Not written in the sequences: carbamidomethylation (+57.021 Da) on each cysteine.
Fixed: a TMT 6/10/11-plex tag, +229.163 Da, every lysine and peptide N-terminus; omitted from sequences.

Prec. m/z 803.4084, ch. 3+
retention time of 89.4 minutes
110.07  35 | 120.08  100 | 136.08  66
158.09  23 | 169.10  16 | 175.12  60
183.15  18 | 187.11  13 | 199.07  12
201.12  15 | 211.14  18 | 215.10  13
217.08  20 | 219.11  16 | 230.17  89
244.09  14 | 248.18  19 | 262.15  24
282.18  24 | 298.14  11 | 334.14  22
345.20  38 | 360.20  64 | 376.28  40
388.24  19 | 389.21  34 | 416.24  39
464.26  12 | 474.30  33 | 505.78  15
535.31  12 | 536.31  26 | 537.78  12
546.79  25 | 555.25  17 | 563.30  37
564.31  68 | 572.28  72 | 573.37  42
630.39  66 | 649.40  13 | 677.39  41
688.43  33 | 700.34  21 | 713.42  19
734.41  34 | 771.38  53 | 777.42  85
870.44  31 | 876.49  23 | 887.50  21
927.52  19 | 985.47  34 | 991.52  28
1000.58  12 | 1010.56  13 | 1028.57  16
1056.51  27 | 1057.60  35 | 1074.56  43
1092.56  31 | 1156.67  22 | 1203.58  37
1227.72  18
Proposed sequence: MLVGM[+15.9949]VDTIFADVAQPDQGR, probability 99%
Modified residues: oxidation on M5
Chemical formula: C101[13C]4H171N26[15N]O33S2
Calculated monoisotopic mass: 2407.2079 Da
Mass error: -1.9 ppm
Share of listed intensity explained: 57%
Backbone bonds with an ion: 16 of 19
From protein: rRNA 2'-O-methyltransferase fibrillarin (Fib, Q9W1V3)
Measured neutral mass: 2407.203 Da
Peak annotations: y1 (175.12) | y3 (360.20) | y5 (572.28) | y6 (700.34) | y7 (771.38) | y8 (870.44) | y9 (985.47) | y10 (1056.51) | y11 (1203.58) | b2 (474.30) | b3 (573.37) | b4 (630.39) | b5 (777.42) | b6 (876.49) | b7 (991.52) | b8 (1092.56) | y1-NH3 (158.09) | y5-NH3 (555.25) | b5-CH4SO (713.42) | b7-CH4SO (927.52) | b8-CH4SO (1028.57) | b8-H2O (1074.56) | int VD-CO (187.11) | int DT-H2O (199.07) | int VD (215.10) | int DT (217.08) | int FA (219.11) | int DQ (244.09) | int FAD (334.14) | immonium F (120.08) | intact tag (230.17)

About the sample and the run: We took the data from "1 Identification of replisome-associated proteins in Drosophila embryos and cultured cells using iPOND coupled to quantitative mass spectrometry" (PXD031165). Sample source (organism): Drosophila melanogaster. iPOND (isolation of proteins on nascent DNA) coupled to TMT quantitative proteomics was used to identify replication fork-associated proteins in post-MZT Drosophila embryos and cultured S2 cells. EdU pulse-labelled samples were compared with thymidine chase controls across biological replicates multiplexed in one TMT experiment per system. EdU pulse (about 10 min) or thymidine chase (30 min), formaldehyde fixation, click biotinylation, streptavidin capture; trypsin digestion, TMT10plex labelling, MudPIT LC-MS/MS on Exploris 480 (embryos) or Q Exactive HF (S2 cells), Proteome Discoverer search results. Sample conditions: extract: iPOND streptavidin pull-down of EdU-labelled nascent chromatin; multiplexed conditions: EdU pulse and thymidine chase replicates. Protease: trypsin. Fragmentation = HCD.